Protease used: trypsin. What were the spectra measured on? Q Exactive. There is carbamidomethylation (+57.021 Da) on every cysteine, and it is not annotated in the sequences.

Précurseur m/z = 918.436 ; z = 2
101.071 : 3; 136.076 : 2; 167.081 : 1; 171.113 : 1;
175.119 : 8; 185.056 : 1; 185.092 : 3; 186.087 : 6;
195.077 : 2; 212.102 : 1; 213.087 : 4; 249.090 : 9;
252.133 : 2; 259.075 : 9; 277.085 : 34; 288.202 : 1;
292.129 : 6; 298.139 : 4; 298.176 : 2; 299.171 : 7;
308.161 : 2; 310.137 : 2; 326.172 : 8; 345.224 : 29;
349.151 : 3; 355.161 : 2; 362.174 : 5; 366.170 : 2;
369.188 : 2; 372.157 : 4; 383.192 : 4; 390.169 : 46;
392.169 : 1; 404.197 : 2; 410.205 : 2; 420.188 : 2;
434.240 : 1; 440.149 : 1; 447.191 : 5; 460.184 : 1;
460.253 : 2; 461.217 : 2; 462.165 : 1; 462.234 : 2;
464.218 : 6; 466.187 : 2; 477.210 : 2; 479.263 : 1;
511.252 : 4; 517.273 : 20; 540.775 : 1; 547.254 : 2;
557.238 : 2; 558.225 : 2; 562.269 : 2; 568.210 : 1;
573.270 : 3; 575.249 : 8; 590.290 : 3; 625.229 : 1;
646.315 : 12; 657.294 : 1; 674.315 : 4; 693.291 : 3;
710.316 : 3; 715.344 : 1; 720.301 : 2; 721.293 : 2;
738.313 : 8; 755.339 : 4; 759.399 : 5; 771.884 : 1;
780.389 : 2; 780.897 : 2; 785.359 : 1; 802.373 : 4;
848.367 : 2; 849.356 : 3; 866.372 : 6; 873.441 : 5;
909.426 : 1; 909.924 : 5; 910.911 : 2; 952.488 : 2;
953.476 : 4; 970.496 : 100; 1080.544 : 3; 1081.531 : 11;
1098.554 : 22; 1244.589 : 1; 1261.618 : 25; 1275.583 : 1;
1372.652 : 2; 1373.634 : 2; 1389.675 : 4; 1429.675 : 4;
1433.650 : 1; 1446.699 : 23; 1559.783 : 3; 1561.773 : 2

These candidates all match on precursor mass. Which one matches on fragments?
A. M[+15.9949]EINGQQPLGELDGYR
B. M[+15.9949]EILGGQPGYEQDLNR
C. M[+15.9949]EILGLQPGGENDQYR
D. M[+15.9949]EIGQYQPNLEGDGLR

D, peptide M[+15.9949]EIGQYQPNLEGDGLR. Matched b and y ion counts: 6 for A, 7 for B, 6 for C and 21 for D.

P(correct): 99%
Matched peaks: imm. Q at 101.071, imm. Y at 136.076, IG internal at 171.113, y1 at 175.119, GQ internal at 186.087, PN internal at 212.102, b2-CH4SO at 213.087, a2 at 249.090, b2-H2O at 259.075, b2 at 277.085, y2 at 288.202, QY internal at 292.129, IGQ internal at 299.171, b3-CH4SO at 326.172, y3 at 345.224, GQY internal at 349.151, a3 at 362.174, b3-H2O at 372.157, b4-CH4SO at 383.192, b3 at 390.169, QYQ internal at 420.188, b4 at 447.191, y4 at 460.253, IGQY internal at 462.234, GQYQ internal at 477.210, b5-CH4SO at 511.252, y5 at 517.273, y10-H2O^2+ at 540.775, a5 at 547.254, b5-H2O at 557.238, b5-NH3 at 558.225, b5 at 575.249, y6 at 646.315, b6-CH4SO at 674.315, a6 at 710.316, y13-NH3^2+ at 715.344, b6-H2O at 720.301, b6-NH3 at 721.293, b6 at 738.313, y7 at 759.399, y14-NH3^2+ at 771.884, y14^2+ at 780.389, y14^2+ iso1 at 780.897, b7-CH4SO at 802.373, b7-H2O at 848.367, b7 at 866.372, y8 at 873.441, p-H2O^2+ at 909.426, p-NH3^2+ at 909.924, y9-H2O at 952.488, y9-NH3 at 953.476, y9 at 970.496, y10-H2O at 1080.544, y10-NH3 at 1081.531, y10 at 1098.554, y11-NH3 at 1244.589, y11 at 1261.618, y12-NH3 at 1372.652, y12 at 1389.675, y13-NH3 at 1429.675, y13 at 1446.699, y14 at 1559.783